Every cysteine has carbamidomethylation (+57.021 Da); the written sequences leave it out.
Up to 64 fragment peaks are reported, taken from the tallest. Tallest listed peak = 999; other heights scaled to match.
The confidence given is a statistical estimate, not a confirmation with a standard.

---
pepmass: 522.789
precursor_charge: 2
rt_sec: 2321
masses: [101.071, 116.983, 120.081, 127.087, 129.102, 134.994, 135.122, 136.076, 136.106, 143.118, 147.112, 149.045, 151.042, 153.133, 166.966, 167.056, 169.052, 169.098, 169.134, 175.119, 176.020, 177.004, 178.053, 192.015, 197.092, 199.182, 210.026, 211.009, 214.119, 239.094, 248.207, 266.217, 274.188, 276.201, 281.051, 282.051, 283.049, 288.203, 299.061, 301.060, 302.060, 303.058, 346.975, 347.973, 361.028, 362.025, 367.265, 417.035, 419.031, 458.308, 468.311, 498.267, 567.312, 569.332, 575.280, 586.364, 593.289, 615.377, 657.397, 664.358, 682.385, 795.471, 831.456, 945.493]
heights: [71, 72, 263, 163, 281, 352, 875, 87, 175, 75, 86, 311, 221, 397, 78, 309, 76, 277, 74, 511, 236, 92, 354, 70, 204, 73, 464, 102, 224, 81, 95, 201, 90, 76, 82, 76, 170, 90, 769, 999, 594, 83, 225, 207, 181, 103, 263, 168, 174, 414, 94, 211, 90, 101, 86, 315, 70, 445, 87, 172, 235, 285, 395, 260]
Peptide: VNSEFTTLK[Label:13C(6)], 99%
Molecular formula: C40[13C]6H75N11O16
From protein: Polynucleotide 5'-hydroxyl-kinase NOL9 (Nol9, Q3TZX8)
Observed mass: 1043.563 Da
Fragment annotation:
153.133 y1
266.217 y2
367.265 y3
468.311 y4
615.377 y5
831.456 y7
945.493 y8
214.119 b2
135.122 y1-18
136.106 y1-17
248.207 y2-18
197.092 b2-17
120.081 imm. F

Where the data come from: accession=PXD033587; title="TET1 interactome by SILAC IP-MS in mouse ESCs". Sample origin: Mus musculus. FLAG immunoprecipitation, SDS elution, SDS-PAGE with 5-7 gel slices per lane, trypsin digestion; nano reverse-phase C18 LC, LTQ-Orbitrap Velos with CID; SILAC light versus heavy (Lys6 or Lys8/Arg10) label swap. Experimental condition: material: embryonic stem cells; silac mix: Tet1 FLAG IP (light) vs empty vector IP (heavy). The protease here was trypsin. Note that the data were acquired on LTQ Orbitrap Velos with HCD fragmentation.